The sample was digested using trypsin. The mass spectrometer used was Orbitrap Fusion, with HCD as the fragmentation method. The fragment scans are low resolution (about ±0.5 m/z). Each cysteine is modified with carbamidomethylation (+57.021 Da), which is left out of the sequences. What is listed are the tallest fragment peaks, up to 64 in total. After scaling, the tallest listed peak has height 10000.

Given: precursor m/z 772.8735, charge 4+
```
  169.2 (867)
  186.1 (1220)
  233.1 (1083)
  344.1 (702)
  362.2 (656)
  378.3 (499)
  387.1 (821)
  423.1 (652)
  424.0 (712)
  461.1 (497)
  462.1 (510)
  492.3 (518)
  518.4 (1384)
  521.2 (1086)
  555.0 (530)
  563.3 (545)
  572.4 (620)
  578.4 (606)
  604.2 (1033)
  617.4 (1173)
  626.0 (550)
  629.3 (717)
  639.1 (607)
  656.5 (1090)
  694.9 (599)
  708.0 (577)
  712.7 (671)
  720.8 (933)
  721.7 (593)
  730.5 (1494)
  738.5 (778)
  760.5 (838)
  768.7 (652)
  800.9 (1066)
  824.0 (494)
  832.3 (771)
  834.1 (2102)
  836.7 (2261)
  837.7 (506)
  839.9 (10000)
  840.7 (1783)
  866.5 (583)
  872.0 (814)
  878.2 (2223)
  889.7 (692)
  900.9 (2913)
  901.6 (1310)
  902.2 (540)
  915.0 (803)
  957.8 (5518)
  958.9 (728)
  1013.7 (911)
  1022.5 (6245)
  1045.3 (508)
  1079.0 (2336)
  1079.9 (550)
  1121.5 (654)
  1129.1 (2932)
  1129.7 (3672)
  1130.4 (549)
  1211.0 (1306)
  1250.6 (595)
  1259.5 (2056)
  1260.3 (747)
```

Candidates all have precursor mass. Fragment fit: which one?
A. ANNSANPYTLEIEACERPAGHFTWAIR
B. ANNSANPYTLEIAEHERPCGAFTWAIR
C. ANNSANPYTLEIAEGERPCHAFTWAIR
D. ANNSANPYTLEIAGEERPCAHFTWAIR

A fits best.

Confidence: almost certain, 99%
Peak identities: y10²⁺ = 578.4, y11²⁺ = 656.5, y12²⁺ = 720.8, y13²⁺ = 800.9, y14²⁺ = 836.7, y15²⁺ = 900.9, y16²⁺ = 957.8, y17²⁺ = 1022.5, y18²⁺ = 1079.0, y19²⁺ = 1129.1, y20²⁺ = 1211.0, y21²⁺ = 1259.5, y21³⁺ = 839.9, b2 = 186.1, b4 = 387.1, b6 = 572.4, b8 = 832.3, y5-NH3 = 629.3, b2-NH3 = 169.2